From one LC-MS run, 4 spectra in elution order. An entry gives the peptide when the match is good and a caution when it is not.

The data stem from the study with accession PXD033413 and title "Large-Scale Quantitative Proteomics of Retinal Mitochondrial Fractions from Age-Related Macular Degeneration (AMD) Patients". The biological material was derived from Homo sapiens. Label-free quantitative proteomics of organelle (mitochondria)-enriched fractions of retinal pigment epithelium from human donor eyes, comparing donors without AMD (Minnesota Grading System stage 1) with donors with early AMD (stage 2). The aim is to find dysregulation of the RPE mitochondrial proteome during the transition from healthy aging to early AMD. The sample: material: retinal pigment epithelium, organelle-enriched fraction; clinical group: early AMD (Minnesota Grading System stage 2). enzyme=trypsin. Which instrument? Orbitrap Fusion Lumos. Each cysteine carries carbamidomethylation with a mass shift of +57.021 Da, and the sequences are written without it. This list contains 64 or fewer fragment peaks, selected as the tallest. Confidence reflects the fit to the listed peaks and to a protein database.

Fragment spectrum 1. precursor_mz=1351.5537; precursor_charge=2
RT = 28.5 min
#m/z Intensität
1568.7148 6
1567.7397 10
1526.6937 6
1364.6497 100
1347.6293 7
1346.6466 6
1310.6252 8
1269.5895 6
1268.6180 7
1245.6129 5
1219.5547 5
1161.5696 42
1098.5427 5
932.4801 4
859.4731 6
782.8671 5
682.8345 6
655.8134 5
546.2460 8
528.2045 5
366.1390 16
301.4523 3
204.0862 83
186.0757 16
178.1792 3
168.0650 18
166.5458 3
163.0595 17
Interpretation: unassigned

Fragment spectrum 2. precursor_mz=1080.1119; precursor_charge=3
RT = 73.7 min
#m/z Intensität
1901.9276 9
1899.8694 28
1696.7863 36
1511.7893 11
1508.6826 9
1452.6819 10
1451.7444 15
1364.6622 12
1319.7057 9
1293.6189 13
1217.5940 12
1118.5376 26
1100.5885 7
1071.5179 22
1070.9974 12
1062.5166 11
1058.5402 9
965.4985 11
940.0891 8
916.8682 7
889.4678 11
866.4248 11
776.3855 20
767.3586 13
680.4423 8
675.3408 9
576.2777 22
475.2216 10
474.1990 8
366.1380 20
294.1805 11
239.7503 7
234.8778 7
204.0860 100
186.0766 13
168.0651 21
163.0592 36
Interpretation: N[+1540.5285]MSFVNDLTVTQDGR isolated at M+1, fairly confident
PTMs: an N-glycan of composition HexNAc2Hex7 on N1
Backbone bonds with an ion: 8 of 14
Source protein: Adipocyte plasma membrane-associated protein (APMAP, Q9HDC9)
Residues whose order the peaks leave open: N1-S3, N6-D7, Q12-R15
Peak labels: 475.22 -> y4, 576.28 -> y5, 675.34 -> y6, 776.39 -> y7, 889.47 -> y8, 1118.54 -> y10, 1217.59 -> y11, 1364.66 -> y12, 168.07 -> oxonium HexNAc-2H2O, 186.08 -> oxonium HexNAc-H2O, 204.09 -> oxonium HexNAc, 366.14 -> oxonium HexHexNAc, 1696.79 -> Y0, 1899.87 -> Y1

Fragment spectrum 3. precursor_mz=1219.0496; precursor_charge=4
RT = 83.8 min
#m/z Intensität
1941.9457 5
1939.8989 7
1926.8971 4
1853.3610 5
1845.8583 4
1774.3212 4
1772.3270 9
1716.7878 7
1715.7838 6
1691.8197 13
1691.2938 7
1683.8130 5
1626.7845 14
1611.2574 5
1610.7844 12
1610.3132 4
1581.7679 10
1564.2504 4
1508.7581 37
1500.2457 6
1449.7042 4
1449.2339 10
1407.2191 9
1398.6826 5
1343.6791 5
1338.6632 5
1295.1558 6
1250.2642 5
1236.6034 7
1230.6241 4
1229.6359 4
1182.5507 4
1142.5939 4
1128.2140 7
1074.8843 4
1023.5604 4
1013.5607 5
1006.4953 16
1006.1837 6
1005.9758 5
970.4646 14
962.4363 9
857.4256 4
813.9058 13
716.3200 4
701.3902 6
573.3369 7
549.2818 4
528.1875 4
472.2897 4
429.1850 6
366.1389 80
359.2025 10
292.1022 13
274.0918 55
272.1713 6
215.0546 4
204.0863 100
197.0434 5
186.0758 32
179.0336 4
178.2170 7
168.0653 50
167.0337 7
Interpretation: not identified

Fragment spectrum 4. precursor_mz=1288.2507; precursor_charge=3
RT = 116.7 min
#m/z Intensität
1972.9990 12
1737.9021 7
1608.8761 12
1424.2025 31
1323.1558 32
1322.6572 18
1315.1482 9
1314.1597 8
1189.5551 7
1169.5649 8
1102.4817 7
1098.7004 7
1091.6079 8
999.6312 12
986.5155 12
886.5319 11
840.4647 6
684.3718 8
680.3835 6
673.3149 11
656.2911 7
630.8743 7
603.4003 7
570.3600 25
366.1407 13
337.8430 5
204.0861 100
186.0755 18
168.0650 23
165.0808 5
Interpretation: TSQEN[+1216.4229]ISFETMYDVLSTKPVLNK isolated at M+2, fairly confident
PTMs: an N-glycan of composition HexNAc2Hex5 on N5
Backbone bonds with an ion: 7 of 22
Source protein: Acid ceramidase (ASAH1, Q13510)
Residues whose order the peaks leave open: T1-I6, S7-F8, T10-D13, S16-K18, P19-K23
Peak labels: 570.36 -> y5, 886.53 -> y8, 999.63 -> y9, 1098.70 -> y10, 1608.88 -> y14, 1737.90 -> y15, 986.52 -> y17(2+), 673.31 -> b6, 680.38 -> y12-NH3(2+), 656.29 -> b6-NH3, 168.07 -> oxonium HexNAc-2H2O, 186.08 -> oxonium HexNAc-H2O, 204.09 -> oxonium HexNAc, 366.14 -> oxonium HexHexNAc, 1322.66 -> Y0(2+), 1424.20 -> Y1(2+), 1323.16 -> Y0(2+)+i